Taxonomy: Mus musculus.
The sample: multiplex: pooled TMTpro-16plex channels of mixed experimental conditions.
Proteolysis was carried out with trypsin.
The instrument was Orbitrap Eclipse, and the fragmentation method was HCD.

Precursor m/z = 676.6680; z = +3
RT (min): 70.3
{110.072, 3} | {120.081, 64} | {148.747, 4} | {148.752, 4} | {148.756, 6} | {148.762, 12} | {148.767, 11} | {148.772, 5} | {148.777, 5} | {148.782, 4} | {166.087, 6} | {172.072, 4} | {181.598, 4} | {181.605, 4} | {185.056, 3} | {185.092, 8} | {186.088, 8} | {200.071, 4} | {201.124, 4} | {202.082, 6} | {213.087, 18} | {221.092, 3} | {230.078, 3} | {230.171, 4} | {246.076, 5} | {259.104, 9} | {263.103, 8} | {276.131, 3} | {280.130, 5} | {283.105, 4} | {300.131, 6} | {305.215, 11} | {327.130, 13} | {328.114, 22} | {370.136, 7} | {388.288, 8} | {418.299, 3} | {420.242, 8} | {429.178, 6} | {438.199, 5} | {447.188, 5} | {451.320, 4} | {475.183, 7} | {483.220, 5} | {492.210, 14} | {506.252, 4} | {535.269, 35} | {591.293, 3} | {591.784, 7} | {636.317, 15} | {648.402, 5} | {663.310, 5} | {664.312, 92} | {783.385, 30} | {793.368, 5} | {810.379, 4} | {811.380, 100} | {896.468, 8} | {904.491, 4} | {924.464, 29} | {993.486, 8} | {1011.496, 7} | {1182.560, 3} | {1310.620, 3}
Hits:
1. [+304.2071]-DDEFLSNGQLLPDNF	99%
Mods: a TMTpro tag on the N-terminus
Calculated mass: 2026.9808 Da
Mass error: +0.7 ppm
Explained intensity: 74%
Backbone bonds with an ion: 11 of 14
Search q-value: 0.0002
Source protein: S-formylglutathione hydrolase (Esd, Q9R0P3)
Taxon: Mus musculus
Precursor neutral mass: 2026.982 Da
Cleavage: one end was not made by the enzyme
What each peak is:
120.081: Imm-F
166.087: y1
172.072: internal NG
185.092: internal PD-28
186.088: internal GQ
201.124: internal LS
202.082: internal SN
213.087: internal PD
230.078: internal DN
259.104: internal SNG
263.103: y2-17
280.130: y2
300.131: internal NGQ
305.215: whole tag
327.130: internal PDN
420.242: b1
475.183: y4-17
492.210: y4
535.269: b2
636.317: a3
664.312: b3
783.385: a4
793.368: b4-18
811.380: b4
896.468: a5
924.464: b5
993.486: b6-18
1011.496: b6
1182.560: b8
1310.620: b9